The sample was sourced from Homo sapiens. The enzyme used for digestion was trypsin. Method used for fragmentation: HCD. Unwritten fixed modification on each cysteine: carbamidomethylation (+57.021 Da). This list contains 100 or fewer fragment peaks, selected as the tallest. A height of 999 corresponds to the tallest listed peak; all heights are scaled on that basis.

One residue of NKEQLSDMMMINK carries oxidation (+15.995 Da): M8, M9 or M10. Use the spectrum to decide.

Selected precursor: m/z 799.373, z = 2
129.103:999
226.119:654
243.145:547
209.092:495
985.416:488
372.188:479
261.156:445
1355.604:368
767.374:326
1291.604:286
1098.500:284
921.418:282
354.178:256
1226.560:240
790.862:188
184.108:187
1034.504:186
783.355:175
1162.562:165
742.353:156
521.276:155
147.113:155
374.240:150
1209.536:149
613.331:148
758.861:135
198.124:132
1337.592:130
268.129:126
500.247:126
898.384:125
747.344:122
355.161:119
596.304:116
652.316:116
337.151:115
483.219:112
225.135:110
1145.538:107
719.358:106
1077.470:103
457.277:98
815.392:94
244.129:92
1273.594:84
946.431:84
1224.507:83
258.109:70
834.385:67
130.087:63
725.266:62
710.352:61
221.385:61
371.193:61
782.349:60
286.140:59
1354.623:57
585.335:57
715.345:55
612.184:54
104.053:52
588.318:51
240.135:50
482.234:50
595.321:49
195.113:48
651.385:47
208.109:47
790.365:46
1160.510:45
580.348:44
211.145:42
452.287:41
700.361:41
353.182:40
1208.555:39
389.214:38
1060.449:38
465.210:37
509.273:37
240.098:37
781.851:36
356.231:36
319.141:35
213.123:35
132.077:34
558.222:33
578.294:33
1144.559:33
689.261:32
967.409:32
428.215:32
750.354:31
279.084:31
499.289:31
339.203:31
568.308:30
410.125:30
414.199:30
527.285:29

M10, not M9, is consistent with y4+ at 521.276 and b9+ at 1077.470. ion(s): y4+ at 521.276, y5+ at 652.316 and b9+ at 1077.470 | fits: M10 | does not fit: M8. The site is M10, that is, NKEQLSDMMM(+15.99)INK.

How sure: very strong
Ions assigned:
104.053	immonium M
129.103	y1-H2O+
130.087	y1-NH3+
147.113	y1+
225.135	b2-H2O+
226.119	b2-NH3+
240.098	internal-EQ-H2O
243.145	b2+
244.129	y2-NH3+
258.109	internal-EQ
261.156	y2+
279.084	internal-MM(+15.99)
353.182	internal-EQL-H2O
354.178	b3-H2O+
355.161	b3-NH3+
356.231	y3-H2O+
371.193	internal-EQL
372.188	b3+
374.240	y3+
410.125	internal-MMM(+15.99)
457.277	y4-CH4SO+
465.210	b8-NH3++
482.234	b4-H2O+
483.219	b4-NH3+
499.289	internal-KEQL
500.247	b4+
521.276	y4+
585.335	a5+
588.318	y5-CH4SO+
595.321	b5-H2O+
596.304	b5-NH3+
613.331	b5+
652.316	y5+
700.361	b6+
710.352	y12-CH4SO++
719.358	y6-CH4SO+
742.353	y12++
767.374	prec-CH4SO++
783.355	y6+
790.365	prec-H2O++
790.862	prec-NH3++
815.392	b7+
834.385	y7-CH4SO+
898.384	y7+
921.418	y8-CH4SO+
946.431	b8+
967.409	y8-H2O+
985.416	y8+
1034.504	y9-CH4SO+
1060.449	b9-NH3+
1077.470	b9+
1098.500	y9+
1160.510	b10-CH4SO+
1162.562	y10-CH4SO+
1208.555	y10-H2O+
1209.536	y10-NH3+
1224.507	b10+
1226.560	y10+
1273.594	b11-CH4SO+
1291.604	y11-CH4SO+
1337.592	b11+
1355.604	y11+